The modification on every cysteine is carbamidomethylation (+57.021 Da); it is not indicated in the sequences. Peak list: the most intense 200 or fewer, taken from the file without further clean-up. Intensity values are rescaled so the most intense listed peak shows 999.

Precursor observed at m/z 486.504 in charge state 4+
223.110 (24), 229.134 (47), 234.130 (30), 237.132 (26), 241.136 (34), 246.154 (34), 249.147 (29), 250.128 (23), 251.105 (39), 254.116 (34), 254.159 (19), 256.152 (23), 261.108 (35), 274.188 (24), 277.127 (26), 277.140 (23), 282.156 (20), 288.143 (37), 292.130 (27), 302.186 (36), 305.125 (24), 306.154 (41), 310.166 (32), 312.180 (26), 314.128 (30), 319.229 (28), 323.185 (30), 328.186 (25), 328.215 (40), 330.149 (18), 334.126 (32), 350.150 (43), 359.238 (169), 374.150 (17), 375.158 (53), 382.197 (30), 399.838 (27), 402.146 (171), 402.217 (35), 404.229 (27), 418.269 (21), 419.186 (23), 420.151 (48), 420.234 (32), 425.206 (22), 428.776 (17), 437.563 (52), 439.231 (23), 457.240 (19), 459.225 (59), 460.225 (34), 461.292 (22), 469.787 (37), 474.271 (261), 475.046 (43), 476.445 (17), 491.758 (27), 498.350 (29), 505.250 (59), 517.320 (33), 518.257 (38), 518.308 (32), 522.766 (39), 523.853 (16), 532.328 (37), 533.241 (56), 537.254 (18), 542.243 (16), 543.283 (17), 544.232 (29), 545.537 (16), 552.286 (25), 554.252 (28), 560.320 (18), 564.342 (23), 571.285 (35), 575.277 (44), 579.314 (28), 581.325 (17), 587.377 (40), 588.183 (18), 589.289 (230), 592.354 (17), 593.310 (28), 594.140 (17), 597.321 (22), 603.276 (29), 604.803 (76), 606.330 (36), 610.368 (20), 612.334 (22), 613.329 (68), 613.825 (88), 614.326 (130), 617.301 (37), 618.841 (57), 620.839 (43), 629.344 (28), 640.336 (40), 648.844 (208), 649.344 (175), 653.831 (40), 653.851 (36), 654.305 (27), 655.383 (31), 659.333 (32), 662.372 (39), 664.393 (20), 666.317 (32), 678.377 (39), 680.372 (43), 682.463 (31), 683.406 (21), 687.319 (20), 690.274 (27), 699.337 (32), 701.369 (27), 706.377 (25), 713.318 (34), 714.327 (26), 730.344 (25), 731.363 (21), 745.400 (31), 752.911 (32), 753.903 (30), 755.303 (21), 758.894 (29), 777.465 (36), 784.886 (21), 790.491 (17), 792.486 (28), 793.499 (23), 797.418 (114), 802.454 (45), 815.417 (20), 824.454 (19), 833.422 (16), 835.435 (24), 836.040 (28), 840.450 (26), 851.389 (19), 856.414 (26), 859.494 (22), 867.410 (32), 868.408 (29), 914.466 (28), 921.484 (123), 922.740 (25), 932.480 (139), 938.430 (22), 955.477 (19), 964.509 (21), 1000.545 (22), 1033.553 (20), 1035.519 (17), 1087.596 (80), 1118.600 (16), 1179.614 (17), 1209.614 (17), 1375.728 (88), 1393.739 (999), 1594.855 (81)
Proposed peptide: WYSIPAHRPFVDDLAR
Confidence: firm, 99%
Lower-ranked matches: none
Modifications: none; Molecular formula: C91H131N25O23; Calculated mass: 1941.9850 Da; Bond coverage: 11 of 15; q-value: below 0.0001; Protein match: ATP-dependent nuclease subunit B AddB (addB, A0A0H3CC48); Taxon: Caulobacter vibrioides; Order not shown by the fragments: W1-Y2, H7-R8, F10-V11, A15-R16
Fragment annotation:
m/z 229.134: y2-NH3
m/z 246.154: y2
m/z 254.159: int(RP)
m/z 306.154: int(PAH)
m/z 350.150: b2
m/z 359.238: y3
m/z 457.240: y4-NH3
m/z 459.225: int(PFVD)
m/z 460.225: int(PFVD) M+1
m/z 474.271: y4
m/z 571.285: y5-H2O
m/z 589.289: y5
m/z 604.803: y10-NH3^2
m/z 613.329: y10^2
m/z 613.825: y10^2 M+1
m/z 614.326: y10^2 M+2
m/z 640.336: y11-NH3^2
m/z 648.844: y11^2
m/z 649.344: y11^2 M+1
m/z 706.377: int(PAHRPF)
m/z 745.400: y13-NH3^2
m/z 753.903: y13^2
m/z 797.418: y14^2
m/z 835.435: y7
m/z 914.466: y8-H2O
m/z 932.480: y8
m/z 1375.728: y12-H2O
m/z 1393.739: y12

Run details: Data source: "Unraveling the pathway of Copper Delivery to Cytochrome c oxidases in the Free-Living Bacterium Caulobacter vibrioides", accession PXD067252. The specimen is from Caulobacter vibrioides NA1000. The sample: strain: NA1000; material: whole cells. Protein digestion was performed with trypsin. The data come from timsTOF Pro.